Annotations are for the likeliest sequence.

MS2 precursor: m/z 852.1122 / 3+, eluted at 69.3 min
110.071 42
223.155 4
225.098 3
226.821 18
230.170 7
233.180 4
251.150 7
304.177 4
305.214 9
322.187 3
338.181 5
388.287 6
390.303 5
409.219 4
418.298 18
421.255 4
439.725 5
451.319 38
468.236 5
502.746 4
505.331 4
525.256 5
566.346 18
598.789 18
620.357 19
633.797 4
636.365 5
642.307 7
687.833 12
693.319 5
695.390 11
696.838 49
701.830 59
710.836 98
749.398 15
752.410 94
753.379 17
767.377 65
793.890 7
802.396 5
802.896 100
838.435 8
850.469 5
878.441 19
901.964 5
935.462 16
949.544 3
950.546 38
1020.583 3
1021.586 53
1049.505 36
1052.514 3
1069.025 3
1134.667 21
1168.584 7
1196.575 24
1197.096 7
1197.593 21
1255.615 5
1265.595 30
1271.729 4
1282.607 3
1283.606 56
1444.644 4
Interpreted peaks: 451.32 -> y1; 566.35 -> y2; 695.39 -> y3; 752.41 -> y4; 950.55 -> y6; 1021.59 -> y7; 1134.67 -> y8; 1271.73 -> y9; 636.37 -> y9^2; 1069.03 -> y17^2; 418.30 -> b1; 505.33 -> b2; 620.36 -> b3; 749.40 -> b4; 878.44 -> b5; 935.46 -> b6; 1049.51 -> b7; 1196.58 -> b8; 1283.61 -> b9; 710.84 -> b10^2; 767.38 -> b11^2; 802.90 -> b12^2; 901.96 -> b14^2; 1052.51 -> b17^2; 1265.60 -> b9-H2O; 701.83 -> b10-H2O^2; 793.89 -> b12-H2O^2; 390.30 -> a1; 1168.58 -> a8; 1255.62 -> a9; 223.16 -> internal-HL-CO; 225.10 -> internal-SH; 251.15 -> internal-HL; 322.19 -> internal-HLA; 338.18 -> internal-SHL; 409.22 -> internal-SHLA; 421.26 -> internal-HLAV; 110.07 -> Imm-H; 305.21 -> whole tag
Shortlist:
- (tmtpro)-ISDEEGNFSHLAVVGEDK(tmtpro) (secure, 99%)
Mods: a TMTpro tag on the N-terminus and a TMTpro tag on K18 | Backbone bonds with an ion: 16 of 17 | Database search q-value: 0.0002 | Protein's organism: Bdellovibrio bacteriovorus | Observed mass: 2553.315 Da

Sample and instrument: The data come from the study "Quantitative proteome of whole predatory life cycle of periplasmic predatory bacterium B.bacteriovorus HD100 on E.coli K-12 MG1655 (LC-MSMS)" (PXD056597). Organism of origin: Bdellovibrio bacteriovorus HD100. Recorded for this sample: strain: HD100 and K-12 MG1655; material: cell pellet; genotype: wild type; medium: Ca/HEPES buffer. The proteins were cleaved with trypsin. Data acquired on Orbitrap Fusion Lumos.